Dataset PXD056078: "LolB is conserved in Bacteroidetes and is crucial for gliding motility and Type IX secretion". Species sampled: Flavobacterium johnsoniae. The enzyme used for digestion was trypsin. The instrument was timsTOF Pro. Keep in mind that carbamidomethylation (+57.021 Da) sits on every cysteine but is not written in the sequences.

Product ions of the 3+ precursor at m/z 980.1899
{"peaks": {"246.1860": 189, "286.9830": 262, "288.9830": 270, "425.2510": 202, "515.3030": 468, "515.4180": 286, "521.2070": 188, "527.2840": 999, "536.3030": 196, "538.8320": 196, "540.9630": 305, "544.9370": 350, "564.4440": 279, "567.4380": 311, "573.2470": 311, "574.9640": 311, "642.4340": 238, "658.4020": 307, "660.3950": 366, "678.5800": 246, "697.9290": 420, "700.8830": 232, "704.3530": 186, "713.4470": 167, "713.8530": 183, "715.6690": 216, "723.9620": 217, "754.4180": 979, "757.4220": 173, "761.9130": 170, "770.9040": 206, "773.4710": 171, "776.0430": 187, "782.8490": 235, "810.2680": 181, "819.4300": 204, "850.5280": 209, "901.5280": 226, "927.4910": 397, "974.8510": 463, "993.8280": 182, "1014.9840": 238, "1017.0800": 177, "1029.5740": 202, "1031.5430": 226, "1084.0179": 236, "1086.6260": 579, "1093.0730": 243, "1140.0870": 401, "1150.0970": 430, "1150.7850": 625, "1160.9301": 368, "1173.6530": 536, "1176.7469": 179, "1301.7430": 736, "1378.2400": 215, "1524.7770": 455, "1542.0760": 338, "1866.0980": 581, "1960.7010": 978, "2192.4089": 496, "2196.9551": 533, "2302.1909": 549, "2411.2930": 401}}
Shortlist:
* ALQDVINPLTNEVMVQSGQQITEAIVK: 90%
Molecular formula: C127H216N34O43S | Monoisotopic mass: 2937.5481 Da | Precursor mass error: -0.1 ppm | Intensity explained: 26% | Bonds covered: 11 of 26 | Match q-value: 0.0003 | Source protein: DNA-directed RNA polymerase subunit beta' (rpoC, A5FIJ4) | Residues: 859-885 | Species: Flavobacterium johnsoniae | Neutral mass: 2937.548 Da
What each peak is: 246.19 is y2 | 515.30 is y9^2+ | 527.28 is b5 | 660.40 is y6 | 700.88 is y13^2+ | 754.42 is b7 | 773.47 is y7 | 901.53 is y8 | 1029.57 is y9 | 1086.63 is y10 | 1093.07 is y20^2+ | 1150.10 is y21^2+ | 1173.65 is y11